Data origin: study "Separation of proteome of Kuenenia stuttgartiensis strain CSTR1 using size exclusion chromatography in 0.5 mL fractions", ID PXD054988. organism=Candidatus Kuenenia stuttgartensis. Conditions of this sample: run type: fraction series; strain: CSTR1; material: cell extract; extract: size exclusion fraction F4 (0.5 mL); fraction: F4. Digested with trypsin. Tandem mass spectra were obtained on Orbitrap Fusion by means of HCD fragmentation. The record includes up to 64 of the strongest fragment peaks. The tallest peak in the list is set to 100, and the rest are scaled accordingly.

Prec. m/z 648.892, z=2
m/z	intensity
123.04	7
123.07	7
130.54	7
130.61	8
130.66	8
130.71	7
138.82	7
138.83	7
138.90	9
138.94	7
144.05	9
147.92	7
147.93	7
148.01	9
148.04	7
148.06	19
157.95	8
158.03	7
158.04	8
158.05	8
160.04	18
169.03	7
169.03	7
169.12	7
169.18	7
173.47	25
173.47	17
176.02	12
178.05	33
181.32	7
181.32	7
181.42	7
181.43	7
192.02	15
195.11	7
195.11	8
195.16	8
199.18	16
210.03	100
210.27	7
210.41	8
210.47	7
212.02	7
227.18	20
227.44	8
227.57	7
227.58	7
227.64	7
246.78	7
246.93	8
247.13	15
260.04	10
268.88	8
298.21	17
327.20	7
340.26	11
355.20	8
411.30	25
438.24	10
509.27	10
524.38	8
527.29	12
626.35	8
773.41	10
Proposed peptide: ILIAIPSGITAVE
Assignment confidence: 0.99
Modified residues: none
Monoisotopic mass: 1295.7701 Da
Share of listed intensity explained: 17%
Bonds covered: 6 of 12
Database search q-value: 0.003
Organism: Kuenenia stuttgartiensis
Measured neutral mass: 1295.769 Da
Order not shown by the fragments: P6-A11
Peaks accounted for: {"411.30": "b4", "227.18": "b2", "148.06": "y1", "199.18": "a2", "247.13": "y2", "340.26": "b3", "773.41": "y8", "524.38": "b5"}